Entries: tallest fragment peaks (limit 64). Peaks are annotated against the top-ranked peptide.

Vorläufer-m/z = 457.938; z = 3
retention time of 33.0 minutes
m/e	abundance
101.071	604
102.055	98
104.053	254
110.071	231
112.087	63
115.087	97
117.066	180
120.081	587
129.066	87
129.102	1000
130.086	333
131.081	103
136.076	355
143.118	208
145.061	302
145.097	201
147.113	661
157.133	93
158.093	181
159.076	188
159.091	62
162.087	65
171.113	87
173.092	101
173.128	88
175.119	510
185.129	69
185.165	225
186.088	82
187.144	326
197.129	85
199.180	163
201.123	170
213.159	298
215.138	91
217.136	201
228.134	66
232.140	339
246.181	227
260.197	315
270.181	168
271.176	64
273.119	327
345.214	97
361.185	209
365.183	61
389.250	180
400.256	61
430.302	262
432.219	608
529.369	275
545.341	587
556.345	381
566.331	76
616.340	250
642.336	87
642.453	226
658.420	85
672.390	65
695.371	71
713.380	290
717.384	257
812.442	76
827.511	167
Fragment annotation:
m/z 175.119: y1 +R
m/z 232.140: y2 +G
m/z 361.185: y3 +E
m/z 432.219: y4 +A
m/z 616.340: y6 +AI
m/z 717.384: y7 +T
m/z 556.345: b6
m/z 158.093: y1-NH3
m/z 120.081: b3-H2O++
m/z 102.055: imm. E
m/z 112.087: imm. R-NH3
Best candidate: KGASLVVTAIAEGR
How sure: near certain, 99%
Monoisotopic mass: 1370.7882 Da
Intensity explained: 24%
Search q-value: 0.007
Protein match: Glutamate synthase (NADPH) (PCOR1329_LOCUS71976, A0ABN9WZH1)
Measured neutral mass: 1370.792 Da

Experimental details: Sample species: Prorocentrum donghaiense. Proteins were subjected to digestion with trypsin. The fragmentation method was HCD, and the measurements were made on Q Exactive HF.